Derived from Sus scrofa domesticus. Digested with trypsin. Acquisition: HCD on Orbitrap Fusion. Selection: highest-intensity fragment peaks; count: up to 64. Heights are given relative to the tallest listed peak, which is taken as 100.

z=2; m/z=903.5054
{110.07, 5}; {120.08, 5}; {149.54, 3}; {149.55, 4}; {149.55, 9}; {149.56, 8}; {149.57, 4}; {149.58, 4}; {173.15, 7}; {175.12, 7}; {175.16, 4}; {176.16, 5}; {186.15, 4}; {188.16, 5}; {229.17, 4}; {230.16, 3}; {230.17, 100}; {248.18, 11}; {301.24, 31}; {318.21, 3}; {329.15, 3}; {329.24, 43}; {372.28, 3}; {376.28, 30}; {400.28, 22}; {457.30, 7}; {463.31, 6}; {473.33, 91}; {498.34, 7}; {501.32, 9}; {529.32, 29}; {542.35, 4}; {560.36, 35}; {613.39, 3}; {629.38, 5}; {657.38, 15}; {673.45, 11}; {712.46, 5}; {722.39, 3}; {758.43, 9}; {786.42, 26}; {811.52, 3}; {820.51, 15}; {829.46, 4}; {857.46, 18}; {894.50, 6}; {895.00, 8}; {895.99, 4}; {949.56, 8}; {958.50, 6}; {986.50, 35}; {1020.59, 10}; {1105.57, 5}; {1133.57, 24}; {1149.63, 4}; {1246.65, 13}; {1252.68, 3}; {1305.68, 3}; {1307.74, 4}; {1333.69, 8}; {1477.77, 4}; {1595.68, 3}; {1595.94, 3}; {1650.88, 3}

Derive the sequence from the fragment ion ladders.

Precursor record: m/z 903.5054 | charge 2+ | neutral mass 1804.996 Da.

The y ions, taken from the C-terminus, build up from water plus a proton (19.018):
y1 376.28: +357.26 = K(+229.16)
y2 473.33: +97.05 = P
y3 560.36: +87.03 = S
y4 673.45: +113.09 = L/I
y5 820.51: +147.06 = F
y6 949.56: +129.05 = E
y7 1020.59: +71.03 = A
y8 1149.63: +129.04 = E
y? 1477.77: +328.14 = a gap that this step does not resolve
From the last y ion to the intact peptide (MH+): 328.23 = V with the terminal +229.16

Series: b; read from: N-terminus; start: a proton (1.007):
b1 329.24: +328.23 = V with the terminal +229.16
b2 400.28: +71.04 = A
b3 529.32: +129.04 = E
b4 657.38: +128.06 = Q
b5 786.42: +129.04 = E
b6 857.46: +71.04 = A
b7 986.50: +129.04 = E
b8 1133.57: +147.07 = F
b9 1246.65: +113.08 = L/I
b10 1333.69: +87.04 = S
The gap from the last b ion to the whole peptide (MH+, less water) is 454.30, which corresponds to possibly K(+229.16) + P

[TMT6plex]-VAEQEAEFLSPK[TMT6plex] matches; calculated mass 1804.998 Da. Caveat: nothing in these steps tells L from I.

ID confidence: near certain, 99%
Fragment assignments: {"whole tag": 230.17, "y2": 473.33, "b1": 329.24, "b7": 986.50, "y3": 560.36, "a1": 301.24, "y1": 376.28, "b3": 529.32, "b5": 786.42, "b8": 1133.57, "b2": 400.28, "b6": 857.46, "y5": 820.51, "b4": 657.38, "b9": 1246.65, "y4": 673.45, "y7": 1020.59, "a5": 758.43, "a3": 501.32, "b10": 1333.69, "parent-18^2+ 13C": 895.00, "y6": 949.56, "a7": 958.50, "parent-18^2+": 894.50, "a4": 629.38, "F immonium": 120.08, "a8": 1105.57, "a6": 829.46, "y3-18": 542.35, "y8": 1149.63, "y11": 1477.77, "a2": 372.28, "int(AEQ)": 329.15}